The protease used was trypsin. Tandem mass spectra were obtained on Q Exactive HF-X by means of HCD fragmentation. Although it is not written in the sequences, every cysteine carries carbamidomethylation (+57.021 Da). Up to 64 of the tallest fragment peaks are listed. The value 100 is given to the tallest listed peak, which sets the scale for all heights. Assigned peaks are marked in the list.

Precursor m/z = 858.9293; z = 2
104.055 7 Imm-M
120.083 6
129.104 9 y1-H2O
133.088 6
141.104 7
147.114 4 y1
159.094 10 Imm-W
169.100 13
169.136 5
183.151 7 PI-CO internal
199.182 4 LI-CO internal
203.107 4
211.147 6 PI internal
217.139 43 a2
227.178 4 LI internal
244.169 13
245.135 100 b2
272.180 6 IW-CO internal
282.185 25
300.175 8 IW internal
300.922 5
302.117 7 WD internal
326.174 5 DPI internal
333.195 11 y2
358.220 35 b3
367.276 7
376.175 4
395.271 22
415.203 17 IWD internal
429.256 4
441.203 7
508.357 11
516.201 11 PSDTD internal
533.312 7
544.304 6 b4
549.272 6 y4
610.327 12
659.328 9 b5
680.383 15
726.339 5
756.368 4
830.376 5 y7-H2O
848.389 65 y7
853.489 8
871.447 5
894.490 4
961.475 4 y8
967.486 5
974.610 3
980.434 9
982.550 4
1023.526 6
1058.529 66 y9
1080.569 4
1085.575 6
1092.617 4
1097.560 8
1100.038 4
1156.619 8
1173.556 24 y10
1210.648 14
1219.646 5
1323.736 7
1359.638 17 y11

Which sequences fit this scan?
MLIWDPIPSDTDWK
Conf.: 99%

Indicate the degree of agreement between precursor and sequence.
Compared with the calculated m/z (858.9187), the error amounts to +12.3 ppm.